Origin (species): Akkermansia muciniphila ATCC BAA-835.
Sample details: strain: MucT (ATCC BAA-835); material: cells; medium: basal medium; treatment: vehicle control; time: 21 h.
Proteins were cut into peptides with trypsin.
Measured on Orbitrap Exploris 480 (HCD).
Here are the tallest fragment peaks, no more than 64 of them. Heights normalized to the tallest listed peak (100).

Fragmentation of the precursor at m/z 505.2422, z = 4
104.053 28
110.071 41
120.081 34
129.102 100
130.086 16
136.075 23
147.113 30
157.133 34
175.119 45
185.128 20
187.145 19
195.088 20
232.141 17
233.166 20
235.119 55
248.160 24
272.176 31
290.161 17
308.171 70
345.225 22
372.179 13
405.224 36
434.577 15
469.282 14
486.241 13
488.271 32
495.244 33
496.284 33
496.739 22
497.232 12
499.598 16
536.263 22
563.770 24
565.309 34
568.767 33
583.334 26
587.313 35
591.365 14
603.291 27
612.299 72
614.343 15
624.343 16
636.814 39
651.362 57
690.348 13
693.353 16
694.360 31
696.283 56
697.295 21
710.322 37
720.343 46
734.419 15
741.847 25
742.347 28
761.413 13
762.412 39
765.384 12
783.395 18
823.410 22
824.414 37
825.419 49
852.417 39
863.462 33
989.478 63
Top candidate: HGIPMCGVPHHSAEGYIGR
ID confidence: 99%
Chemical formula: C87H132N28O24S2
Calculated monoisotopic mass: 2016.9411 Da
Error: -0.7 ppm
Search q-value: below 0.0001
Protein match: DNA mismatch repair protein MutS (mutS, B2UMX9)
Protein positions: 48-66
Organism: Akkermansia muciniphila
Observed mass: 2016.940 Da
Assigned peaks:
| m/z | ion |
|---|---|
| 175.119 | y1+ +R |
| 232.141 | y2+ +G |
| 345.225 | y3+ +I |
| 565.309 | y5+ +GY |
| 694.360 | y6+ +E |
| 765.384 | y7+ +A |
| 852.417 | y8+ +S |
| 989.478 | y9+ +H |
| 495.244 | y9++ |
| 563.770 | y10++ +H |
| 612.299 | y11++ +P |
| 690.348 | y13++ +GV |
| 741.847 | y14++ +C |
| 195.088 | b2+ +HG |
| 308.171 | b3+ +I |
| 405.224 | b4+ +P |
| 536.263 | b5+ +M |
| 486.241 | y9-H2O++ |
| 603.291 | y11-H2O++ |
| 290.161 | b3-H2O+ |
| 235.119 | int(PH) |
| 372.179 | int(PHH) |
| 104.053 | immonium M |
| 110.071 | immonium H |
| 136.075 | immonium Y |
| 742.347 | y14++ isotope |